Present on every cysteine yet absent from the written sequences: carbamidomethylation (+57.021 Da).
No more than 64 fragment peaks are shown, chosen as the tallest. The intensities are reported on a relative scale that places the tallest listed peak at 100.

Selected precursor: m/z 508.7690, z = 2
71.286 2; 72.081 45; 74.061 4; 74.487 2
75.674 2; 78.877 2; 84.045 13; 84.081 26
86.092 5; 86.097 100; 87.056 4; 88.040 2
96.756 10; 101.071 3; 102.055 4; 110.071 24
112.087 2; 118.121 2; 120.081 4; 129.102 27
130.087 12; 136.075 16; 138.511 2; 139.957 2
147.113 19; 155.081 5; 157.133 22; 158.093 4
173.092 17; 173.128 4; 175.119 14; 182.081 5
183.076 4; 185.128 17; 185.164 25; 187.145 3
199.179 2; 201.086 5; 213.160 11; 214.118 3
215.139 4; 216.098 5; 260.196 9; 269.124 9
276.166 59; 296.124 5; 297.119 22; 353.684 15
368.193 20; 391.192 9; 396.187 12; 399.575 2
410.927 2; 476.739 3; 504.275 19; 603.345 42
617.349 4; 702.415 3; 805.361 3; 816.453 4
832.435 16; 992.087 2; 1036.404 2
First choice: EAGGVVIDTR, good
Calculated monoisotopic mass: 1015.5298 Da | Precursor mass error: -6.3 ppm | Bonds covered: 7 of 9 | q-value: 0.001 | Protein: Inositol-1-monophosphatase (TRIADDRAFT_52515, B3RIZ8) | Protein positions: 231-240 | Precursor neutral mass: 1015.523 Da
Assigned peaks: y1 (175.119) | y2 (276.166) | y3 (391.192) | y4 (504.275) | y5 (603.345) | y6 (702.415) | y8 (816.453) | b2 (201.086) | y1-NH3 (158.093) | b2-H2O (183.076) | b4-H2O (297.119) | b5-H2O (396.187) | a1 (102.055) | a2 (173.092) | int VI-CO (185.164) | int VI (213.160) | int GGV (214.118) | immonium V (72.081) | immonium T (74.061) | immonium E-H2O (84.045) | immonium L/I (86.097) | immonium D (88.040) | immonium R-NH3 (112.087)

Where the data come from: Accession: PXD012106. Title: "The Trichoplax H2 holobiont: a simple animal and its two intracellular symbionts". Derived from Trichoplax sp. H2. Sample details: material: whole animals. The digesting enzyme was trypsin. The peptide ions were fragmented by HCD; the mass spectrometer was Q Exactive.